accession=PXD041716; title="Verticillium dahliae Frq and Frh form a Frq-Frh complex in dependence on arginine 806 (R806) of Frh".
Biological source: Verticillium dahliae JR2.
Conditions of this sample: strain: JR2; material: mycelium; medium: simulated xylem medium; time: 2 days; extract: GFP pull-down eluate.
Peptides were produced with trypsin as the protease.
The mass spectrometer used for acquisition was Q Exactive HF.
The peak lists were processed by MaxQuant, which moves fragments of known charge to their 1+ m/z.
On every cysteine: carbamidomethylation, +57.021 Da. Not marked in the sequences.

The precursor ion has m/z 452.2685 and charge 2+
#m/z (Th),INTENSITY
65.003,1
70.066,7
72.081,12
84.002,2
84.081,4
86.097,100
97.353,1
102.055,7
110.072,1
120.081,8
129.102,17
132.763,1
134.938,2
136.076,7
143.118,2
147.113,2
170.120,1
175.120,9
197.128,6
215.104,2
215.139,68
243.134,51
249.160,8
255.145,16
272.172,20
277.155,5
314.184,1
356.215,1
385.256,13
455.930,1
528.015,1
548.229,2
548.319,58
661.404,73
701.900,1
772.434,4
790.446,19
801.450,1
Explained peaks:
immonium L/I: 86.097
y5+: 661.404
a2+: 215.139
y4+: 548.319
b2+: 243.134
y6+: 790.446
y1-H2O+: 129.102
immonium E: 102.055
immonium K-NH3: 84.081
y6-H2O+: 772.434
y1+: 147.113
b3+: 356.215
Rank 1: LELWKSK
Est. probability: 90%
Modified residues: none | Monoisotopic mass: 902.5226 Da | Share of listed intensity explained: 75% | Cleavages seen: 4 of 6 | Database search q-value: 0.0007 | Observed mass: 902.522 Da | Order not shown by the fragments: W4-S6